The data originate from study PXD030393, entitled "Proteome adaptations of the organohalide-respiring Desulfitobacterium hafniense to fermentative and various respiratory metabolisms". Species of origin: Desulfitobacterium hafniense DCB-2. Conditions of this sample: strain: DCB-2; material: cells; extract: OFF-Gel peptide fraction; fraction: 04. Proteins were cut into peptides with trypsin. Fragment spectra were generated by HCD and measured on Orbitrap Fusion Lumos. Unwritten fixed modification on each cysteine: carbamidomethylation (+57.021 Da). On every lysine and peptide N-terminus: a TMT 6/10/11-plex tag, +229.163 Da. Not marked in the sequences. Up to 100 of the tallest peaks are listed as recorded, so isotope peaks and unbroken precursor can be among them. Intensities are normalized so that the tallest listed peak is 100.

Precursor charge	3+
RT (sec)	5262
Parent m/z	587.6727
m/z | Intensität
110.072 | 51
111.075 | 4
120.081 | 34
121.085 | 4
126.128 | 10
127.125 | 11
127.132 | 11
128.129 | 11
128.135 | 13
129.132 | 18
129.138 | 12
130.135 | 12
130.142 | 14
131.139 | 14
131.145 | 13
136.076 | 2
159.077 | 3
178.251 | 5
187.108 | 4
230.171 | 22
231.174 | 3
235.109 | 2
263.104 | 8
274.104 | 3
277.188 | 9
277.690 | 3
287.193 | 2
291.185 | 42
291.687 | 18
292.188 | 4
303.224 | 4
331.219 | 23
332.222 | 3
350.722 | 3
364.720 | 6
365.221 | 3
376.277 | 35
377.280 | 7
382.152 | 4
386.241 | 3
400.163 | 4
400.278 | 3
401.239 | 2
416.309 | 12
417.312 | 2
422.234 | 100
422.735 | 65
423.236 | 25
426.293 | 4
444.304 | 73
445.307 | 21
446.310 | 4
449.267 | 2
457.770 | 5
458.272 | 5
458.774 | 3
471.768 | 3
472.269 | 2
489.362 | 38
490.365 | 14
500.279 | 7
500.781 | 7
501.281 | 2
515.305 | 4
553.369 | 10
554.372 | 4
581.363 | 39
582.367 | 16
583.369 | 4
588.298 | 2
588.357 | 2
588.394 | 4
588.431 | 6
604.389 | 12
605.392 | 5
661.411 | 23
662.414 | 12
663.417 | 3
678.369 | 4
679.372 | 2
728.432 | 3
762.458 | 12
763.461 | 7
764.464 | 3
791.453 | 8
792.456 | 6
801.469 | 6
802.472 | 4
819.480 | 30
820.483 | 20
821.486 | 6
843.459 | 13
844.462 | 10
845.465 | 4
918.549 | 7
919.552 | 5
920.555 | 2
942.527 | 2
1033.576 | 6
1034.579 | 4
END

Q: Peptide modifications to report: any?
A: No, none.

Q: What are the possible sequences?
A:
#1 TIHFDVGTGDLK, 99%

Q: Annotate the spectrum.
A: 110.07 = imm. H | 111.08 = imm. H isotope | 120.08 = imm. F | 121.09 = imm. F isotope | 126.13 = reporter ion | 127.13 = reporter ion | 127.13 = reporter ion | 128.13 = reporter ion | 128.14 = reporter ion | 129.13 = reporter ion | 129.14 = reporter ion | 130.14 = reporter ion | 130.14 = reporter ion | 131.14 = reporter ion | 131.15 = reporter ion | 159.08 = int. GT | 230.17 = whole tag | 231.17 = whole tag isotope | 235.11 = int. FD-CO | 263.10 = int. FD | 274.10 = int. TGD | 291.19 = b3 2+ | 291.69 = b3 2+ isotope | 292.19 = b3 2+ 2nd isotope | 303.22 = a1 | 331.22 = b1 | 332.22 = b1 isotope | 364.72 = b4 2+ | 365.22 = b4 2+ isotope | 376.28 = y1 | 377.28 = y1 isotope | 400.16 = int. HFD | 401.24 = y6-H2O 2+ | 416.31 = a2 | 417.31 = a2 isotope | 422.23 = b5 2+ | 422.74 = b5 2+ isotope | 423.24 = b5 2+ 2nd isotope | 426.29 = b2-H2O | 444.30 = b2 | 445.31 = b2 isotope | 446.31 = b2 2nd isotope | 471.77 = b6 2+ | 472.27 = b6 2+ isotope | 489.36 = y2 | 490.37 = y2 isotope | 500.28 = b7 2+ | 500.78 = b7 2+ isotope | 501.28 = b7 2+ 2nd isotope | 553.37 = a3 | 554.37 = a3 isotope | 581.36 = b3 | 582.37 = b3 isotope | 583.37 = b3 2nd isotope | 604.39 = y3 | 605.39 = y3 isotope | 661.41 = y4 | 662.41 = y4 isotope | 663.42 = y4 2nd isotope | 728.43 = b4 | 762.46 = y5 | 763.46 = y5 isotope | 764.46 = y5 2nd isotope | 801.47 = y6-H2O | 802.47 = y6-H2O isotope | 819.48 = y6 | 820.48 = y6 isotope | 821.49 = y6 2nd isotope | 843.46 = b5 | 844.46 = b5 isotope | 845.47 = b5 2nd isotope | 918.55 = y7 | 919.55 = y7 isotope | 920.56 = y7 2nd isotope | 942.53 = b6 | 1033.58 = y8 | 1034.58 = y8 isotope

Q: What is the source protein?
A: Probable chemoreceptor glutamine deamidase CheD (cheD, B8FTP6), residues 138 to 149.

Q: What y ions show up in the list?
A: y1, y2, y3, y4, y5, y6, y7 and y8.